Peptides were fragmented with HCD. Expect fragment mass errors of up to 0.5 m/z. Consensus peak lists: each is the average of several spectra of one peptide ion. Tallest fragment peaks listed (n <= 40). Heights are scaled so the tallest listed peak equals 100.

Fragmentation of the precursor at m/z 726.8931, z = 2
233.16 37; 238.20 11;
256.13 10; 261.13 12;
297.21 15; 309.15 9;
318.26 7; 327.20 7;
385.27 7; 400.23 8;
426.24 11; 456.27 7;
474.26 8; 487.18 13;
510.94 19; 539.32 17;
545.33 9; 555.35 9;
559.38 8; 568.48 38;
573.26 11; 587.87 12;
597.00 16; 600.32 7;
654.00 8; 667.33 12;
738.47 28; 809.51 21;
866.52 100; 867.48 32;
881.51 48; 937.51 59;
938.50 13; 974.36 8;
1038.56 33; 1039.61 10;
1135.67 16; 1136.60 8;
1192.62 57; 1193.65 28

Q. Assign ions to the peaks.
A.
mz,ion
233.16,a2
261.13,b2
318.26,b3
510.94,y11-H2O++
539.32,y5
559.38,a6
568.48,y12++
587.87,y13-H2O++
597.00,y13++
667.33,y6
738.47,y7
809.51,y8
866.52,y9
867.48,y9 13C
937.51,y10
938.50,y10 13C
1038.56,y11
1039.61,y11 13C
1135.67,y12
1136.60,y12 13C
1192.62,y13
1193.65,y13 13C

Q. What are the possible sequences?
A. IFGPTAGAAQL[+6.0201]EGSK
Posterior probability: 99%
Also possible: none

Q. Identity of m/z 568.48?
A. m/z 568.48 represents y12++, namely the last 12 residues (PTAGAAQLEGSK), charge 2+.

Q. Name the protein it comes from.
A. Phosphoribosylamine--glycine ligase (purD, P15640), residues 91 to 105.

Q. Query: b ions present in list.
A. b2 and b3.

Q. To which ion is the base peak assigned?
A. m/z 866.52 represents y9, namely the last 9 residues (GAAQLEGSK), charge 1+.